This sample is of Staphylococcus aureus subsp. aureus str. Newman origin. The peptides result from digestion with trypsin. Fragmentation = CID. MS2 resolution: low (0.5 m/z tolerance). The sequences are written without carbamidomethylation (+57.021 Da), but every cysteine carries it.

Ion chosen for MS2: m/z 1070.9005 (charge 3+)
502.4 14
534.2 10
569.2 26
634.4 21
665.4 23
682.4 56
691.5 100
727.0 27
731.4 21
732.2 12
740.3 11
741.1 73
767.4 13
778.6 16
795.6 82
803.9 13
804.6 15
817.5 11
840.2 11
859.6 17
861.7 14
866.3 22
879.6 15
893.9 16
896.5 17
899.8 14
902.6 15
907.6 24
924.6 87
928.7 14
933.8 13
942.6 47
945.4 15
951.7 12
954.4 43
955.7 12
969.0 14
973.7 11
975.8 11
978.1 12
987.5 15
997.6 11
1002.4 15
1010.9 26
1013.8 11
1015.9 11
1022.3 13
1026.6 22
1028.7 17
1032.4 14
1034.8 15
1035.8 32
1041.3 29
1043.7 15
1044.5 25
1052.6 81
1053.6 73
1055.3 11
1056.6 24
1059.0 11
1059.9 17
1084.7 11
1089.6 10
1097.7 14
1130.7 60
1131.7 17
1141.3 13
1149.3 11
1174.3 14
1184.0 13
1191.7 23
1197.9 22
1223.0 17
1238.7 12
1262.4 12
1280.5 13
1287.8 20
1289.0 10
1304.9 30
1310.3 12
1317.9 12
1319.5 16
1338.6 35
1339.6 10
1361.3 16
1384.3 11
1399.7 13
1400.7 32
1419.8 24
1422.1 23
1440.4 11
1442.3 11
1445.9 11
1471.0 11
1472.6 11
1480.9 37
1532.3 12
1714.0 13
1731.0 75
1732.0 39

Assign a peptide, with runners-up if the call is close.
RPDLTFATLDHNVPTIDIFNIKDEIANK
Match confidence: confident
Other contenders: none in contention

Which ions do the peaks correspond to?
| m/z | ion |
|---|---|
| 634.4 | b11++ |
| 691.5 | b12++ |
| 741.1 | b13++ |
| 817.5 | y7 or y14++ |
| 840.2 | b15++ |
| 866.3 | y15++ |
| 896.5 | b16++ |
| 902.6 | b8 |
| 954.4 | b17++ |
| 997.6 | b9-H2O |
| 1010.9 | b18++ |
| 1026.6 | y9-H2O |
| 1041.3 | y18++ |
| 1044.5 | y9 |
| 1130.7 | b10 |
| 1131.7 | b10 iso1 |
| 1141.3 | b20++ |
| 1191.7 | y10 |
| 1197.9 | b21++ |
| 1304.9 | y11 |
| 1319.5 | b23++ |
| 1419.8 | y12 |
| 1422.1 | y25++ |
| 1440.4 | b25++ |
| 1480.9 | b13 |
| 1731.0 | y15 |
| 1732.0 | y15 iso1 |